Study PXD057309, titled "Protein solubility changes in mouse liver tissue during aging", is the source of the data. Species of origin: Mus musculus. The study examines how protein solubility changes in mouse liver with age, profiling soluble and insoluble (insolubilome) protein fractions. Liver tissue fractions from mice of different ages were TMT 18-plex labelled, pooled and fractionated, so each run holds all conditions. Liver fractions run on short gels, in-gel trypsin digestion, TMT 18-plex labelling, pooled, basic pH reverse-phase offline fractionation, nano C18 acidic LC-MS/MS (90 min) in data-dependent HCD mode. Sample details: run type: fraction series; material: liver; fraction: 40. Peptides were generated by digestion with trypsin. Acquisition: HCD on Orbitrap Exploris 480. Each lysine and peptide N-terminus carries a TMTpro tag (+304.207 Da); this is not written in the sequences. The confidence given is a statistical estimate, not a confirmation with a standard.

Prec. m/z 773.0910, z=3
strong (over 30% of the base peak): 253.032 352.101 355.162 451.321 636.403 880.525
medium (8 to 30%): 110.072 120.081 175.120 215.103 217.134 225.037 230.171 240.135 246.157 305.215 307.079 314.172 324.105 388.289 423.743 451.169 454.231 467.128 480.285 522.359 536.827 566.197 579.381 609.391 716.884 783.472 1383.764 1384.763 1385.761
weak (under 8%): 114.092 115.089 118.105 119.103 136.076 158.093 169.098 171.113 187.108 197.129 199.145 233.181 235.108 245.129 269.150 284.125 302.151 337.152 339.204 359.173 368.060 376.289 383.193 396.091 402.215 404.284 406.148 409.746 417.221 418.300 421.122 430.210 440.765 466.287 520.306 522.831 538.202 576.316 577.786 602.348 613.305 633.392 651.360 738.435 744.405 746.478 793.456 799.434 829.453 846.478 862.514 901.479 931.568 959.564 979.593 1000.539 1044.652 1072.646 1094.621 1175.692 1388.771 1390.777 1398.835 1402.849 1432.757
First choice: RGEAQLLMNDFESAK
Match probability: 99%
Modifications: only the fixed ones | Chemical formula: C88[13C]14H167N23[15N]4O31S | Share of listed intensity explained: 19% | Bond coverage: 10 of 14 | Source protein: Peptidyl-prolyl cis-trans isomerase FKBP5 (Fkbp5, Q64378) | Residues: 357-371
Labelled peaks: y1 at 451.321; y2 at 522.359; y3 at 609.391; y4 at 738.435; y6 at 1000.539; b5 at 846.478; b5^2 at 423.743; b6 at 959.564; b6^2 at 480.285; b7 at 1072.646; b7^2 at 536.827; b8^2 at 602.348; b10 at 1432.757; b10^2 at 716.884; b5-17 at 829.453; a6 at 931.568; a7 at 1044.652; imm F at 120.081; cleaved tag at 305.215